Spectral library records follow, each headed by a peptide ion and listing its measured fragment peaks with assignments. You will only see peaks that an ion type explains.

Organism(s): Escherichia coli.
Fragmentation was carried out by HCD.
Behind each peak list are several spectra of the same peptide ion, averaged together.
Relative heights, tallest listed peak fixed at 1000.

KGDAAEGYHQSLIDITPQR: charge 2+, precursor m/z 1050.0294
-----
175.12 = 258 y1
400.23 = 527 y3
501.28 = 409 y4
572.27 = 256 b6
614.36 = 1000 y5
729.39 = 417 y6
792.36 = 321 b8
842.48 = 271 y7
899.96 = 246 y16++
929.41 = 306 b9
1041.02 = 325 p-H2O++
1041.52 = 533 p-NH3++
1042.58 = 469 y9
1057.48 = 238 b10
1170.65 = 346 y10
1307.71 = 521 y11
1370.68 = 156 b13
1485.70 = 484 b14
1527.80 = 384 y13
-----
Posterior probability: 99%

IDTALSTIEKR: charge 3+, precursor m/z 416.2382
-----
102.06 = 324 imm E
175.12 = 738 y1
201.12 = 339 a2
229.12 = 215 b2
270.11 = 456 int DTA-H2O
288.12 = 175 int DTA
303.21 = 412 y2
367.21 = 98 y6++
423.76 = 121 y7++
432.26 = 150 y3
459.27 = 101 y8++
545.34 = 156 y4
646.39 = 304 y5
733.42 = 1000 y6
846.50 = 398 y7
917.54 = 173 y8
-----
Posterior probability: 99%

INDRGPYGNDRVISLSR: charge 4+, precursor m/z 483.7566
-----
136.08 = 53 imm Y
175.12 = 102 y1
415.77 = 78 y7++
462.27 = 49 y4
530.62 = 118 y14+++
558.81 = 132 y10++
568.97 = 182 y15+++
575.36 = 38 y5
606.98 = 1000 y16+++
640.34 = 65 y11++
717.38 = 70 y13++
-----
Posterior probability: 99%

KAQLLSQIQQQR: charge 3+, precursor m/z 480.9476
-----
101.07 = 634 imm Q
175.12 = 704 y1
431.24 = 295 y3
441.28 = 270 b4
542.27 = 217 y4-NH3
554.37 = 175 b5
559.29 = 1000 y4
672.38 = 260 y5
-----
Posterior probability: 99%